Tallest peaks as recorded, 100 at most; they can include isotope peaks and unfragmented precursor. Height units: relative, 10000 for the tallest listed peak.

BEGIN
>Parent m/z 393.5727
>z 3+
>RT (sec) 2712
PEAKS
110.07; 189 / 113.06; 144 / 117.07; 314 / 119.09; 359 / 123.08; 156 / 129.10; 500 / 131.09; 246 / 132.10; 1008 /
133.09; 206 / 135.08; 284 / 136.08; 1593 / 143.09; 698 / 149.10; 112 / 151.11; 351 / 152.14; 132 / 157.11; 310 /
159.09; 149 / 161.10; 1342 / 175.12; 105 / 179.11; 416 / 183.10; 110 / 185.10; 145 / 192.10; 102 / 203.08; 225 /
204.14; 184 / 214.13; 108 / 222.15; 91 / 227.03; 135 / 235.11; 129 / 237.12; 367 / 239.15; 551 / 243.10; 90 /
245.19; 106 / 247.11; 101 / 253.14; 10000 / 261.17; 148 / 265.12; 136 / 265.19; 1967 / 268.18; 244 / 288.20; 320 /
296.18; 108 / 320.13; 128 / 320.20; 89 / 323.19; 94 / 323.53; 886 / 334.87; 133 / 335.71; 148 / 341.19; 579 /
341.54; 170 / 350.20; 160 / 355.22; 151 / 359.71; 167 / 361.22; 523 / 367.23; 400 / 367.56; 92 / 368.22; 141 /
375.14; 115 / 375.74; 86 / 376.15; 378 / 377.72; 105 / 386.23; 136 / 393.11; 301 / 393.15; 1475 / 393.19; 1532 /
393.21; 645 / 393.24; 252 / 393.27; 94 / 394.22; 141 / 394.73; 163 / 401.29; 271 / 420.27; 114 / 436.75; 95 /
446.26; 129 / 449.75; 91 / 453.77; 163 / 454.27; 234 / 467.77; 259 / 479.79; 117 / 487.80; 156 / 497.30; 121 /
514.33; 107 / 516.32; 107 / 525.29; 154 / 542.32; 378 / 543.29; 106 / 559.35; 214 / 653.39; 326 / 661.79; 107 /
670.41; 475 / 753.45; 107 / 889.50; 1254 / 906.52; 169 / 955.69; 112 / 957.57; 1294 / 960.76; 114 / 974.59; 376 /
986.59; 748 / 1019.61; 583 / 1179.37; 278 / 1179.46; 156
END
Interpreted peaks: y1 +L 132.10, y2 +L 245.19, b4 542.32, b5 +K 670.41, b5(2+) 335.71, b6(2+) +T 386.23, b7(2+) +Y 467.77, b2-NH3 268.18, b4-NH3 525.29, b5-NH3 653.39, b6-H2O 753.45, b6-NH3(2+) 377.72, a4 514.33, immonium Y 136.08, immonium W 159.09
Proposed sequence: KRWAKTYLL [probable]
Elemental formula: C57H91N15O12
Intensity explained: 13%
Bond coverage: 5 of 8
Protein: Exportin-4 (XPO4, Q9C0E2)
Protein positions: 643-651
Precursor neutral mass: 1177.696 Da

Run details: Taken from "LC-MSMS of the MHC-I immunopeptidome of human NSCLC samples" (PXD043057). The sample derives from Homo sapiens. Proteogenomic study of the MHC class I immunopeptidome of primary non-small cell lung cancer tumors, using sample-specific RNA-seq databases to identify MHC I-associated peptides and classify them as mutated or unmutated tumor antigens. All runs are tumor samples from individual patients, some injected twice, with no treatment or control groups. Recorded for this sample: material: lung tumor tissue; clinical group: non-small cell lung carcinoma; extract: MHC class I immunoprecipitation (W6/32), eluted peptides. Digestion: none; peptides measured without protease treatment. Instrument for these spectra: orbitrap.